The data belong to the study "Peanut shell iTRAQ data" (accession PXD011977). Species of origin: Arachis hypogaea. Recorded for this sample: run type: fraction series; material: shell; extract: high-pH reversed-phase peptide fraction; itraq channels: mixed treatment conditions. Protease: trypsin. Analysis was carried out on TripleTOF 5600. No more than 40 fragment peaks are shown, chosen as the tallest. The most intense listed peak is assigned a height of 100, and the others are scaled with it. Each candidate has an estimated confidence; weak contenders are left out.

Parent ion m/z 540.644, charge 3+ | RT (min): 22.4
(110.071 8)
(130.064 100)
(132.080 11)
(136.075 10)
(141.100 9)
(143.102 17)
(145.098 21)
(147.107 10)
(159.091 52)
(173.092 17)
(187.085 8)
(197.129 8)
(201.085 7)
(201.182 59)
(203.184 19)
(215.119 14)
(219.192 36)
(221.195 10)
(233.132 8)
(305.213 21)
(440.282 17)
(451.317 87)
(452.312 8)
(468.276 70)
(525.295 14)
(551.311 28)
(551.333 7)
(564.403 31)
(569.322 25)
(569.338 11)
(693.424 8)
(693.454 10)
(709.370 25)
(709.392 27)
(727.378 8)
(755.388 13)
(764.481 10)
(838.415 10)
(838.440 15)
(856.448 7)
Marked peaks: 451.32 [y1], 564.40 [y2], 764.48 [y4], 468.28 [b1], 569.32 [b2], 856.45 [b4], 551.31 [b2-18], 838.44 [b4-18], 440.28 [a1], 145.10 [internal-TA-28], 173.09 [internal-TA], 201.09 [internal-AE], 136.08 [immonium Y], 159.09 [immonium W], 305.21 [intact tag]
Proposed sequence: [iTRAQ8plex]-YTWTAEIK[iTRAQ8plex], 99%
PTMs: an iTRAQ 8-plex tag on the N-terminus and an iTRAQ 8-plex tag on K8
Theoretical neutral mass: 1618.9180 Da
Cleavages seen: 5 of 7
Neutral mass: 1618.910 Da
Order not fixed by the main ion series: W3-T4, A5-E6